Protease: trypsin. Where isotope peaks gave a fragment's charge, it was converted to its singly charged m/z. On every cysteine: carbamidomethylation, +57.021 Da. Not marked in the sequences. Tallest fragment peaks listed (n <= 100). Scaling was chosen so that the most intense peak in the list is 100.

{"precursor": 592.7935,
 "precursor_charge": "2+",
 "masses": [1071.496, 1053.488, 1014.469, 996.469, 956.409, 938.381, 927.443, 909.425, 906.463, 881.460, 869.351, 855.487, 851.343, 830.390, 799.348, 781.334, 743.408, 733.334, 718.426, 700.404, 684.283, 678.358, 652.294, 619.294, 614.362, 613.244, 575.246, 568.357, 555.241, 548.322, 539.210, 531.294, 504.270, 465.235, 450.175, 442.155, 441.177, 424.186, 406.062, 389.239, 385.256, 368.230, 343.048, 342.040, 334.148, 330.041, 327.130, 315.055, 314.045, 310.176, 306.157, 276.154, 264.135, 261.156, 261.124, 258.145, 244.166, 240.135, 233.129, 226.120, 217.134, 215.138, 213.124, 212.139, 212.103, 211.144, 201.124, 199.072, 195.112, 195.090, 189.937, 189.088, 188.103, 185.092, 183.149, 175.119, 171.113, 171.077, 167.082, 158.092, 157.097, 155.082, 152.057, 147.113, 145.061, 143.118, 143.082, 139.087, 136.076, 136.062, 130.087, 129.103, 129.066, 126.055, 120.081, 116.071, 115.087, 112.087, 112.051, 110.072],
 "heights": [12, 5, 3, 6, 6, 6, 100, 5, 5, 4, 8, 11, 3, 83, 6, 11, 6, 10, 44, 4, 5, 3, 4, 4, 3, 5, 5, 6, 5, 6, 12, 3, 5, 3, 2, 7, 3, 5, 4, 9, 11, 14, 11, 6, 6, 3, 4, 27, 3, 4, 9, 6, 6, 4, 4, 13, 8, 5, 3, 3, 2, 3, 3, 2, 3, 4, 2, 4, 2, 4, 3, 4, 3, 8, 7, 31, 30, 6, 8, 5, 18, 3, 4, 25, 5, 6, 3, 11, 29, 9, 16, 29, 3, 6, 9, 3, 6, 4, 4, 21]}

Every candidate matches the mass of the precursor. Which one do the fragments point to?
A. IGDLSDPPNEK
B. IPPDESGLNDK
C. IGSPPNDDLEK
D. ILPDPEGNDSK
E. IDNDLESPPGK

IGSPPNDDLEK, labeled C.

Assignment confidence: 0.99
Identified fragments:
927.443: y(8)+
830.390: y(7)+
171.113: b(2)+
129.103: y(1)-H2O+
147.113: y(1)+
130.087: y(1)-NH3+
258.145: b(3)+
539.210: PPNDD internal
1071.496: y(10)+
733.334: y(6)+
389.239: y(3)+
442.155: PNDD internal
996.469: y(9)-H2O+
276.154: y(2)+
143.118: a(2)+
504.270: y(4)+
424.186: PPND internal
684.283: PNDDLE internal
909.425: b(9)+
1053.488: y(10)-H2O+
555.241: PNDDL internal
240.135: b(3)-H2O+
652.294: PPNDDL internal
619.294: y(5)+
327.130: PND internal
1014.469: y(9)+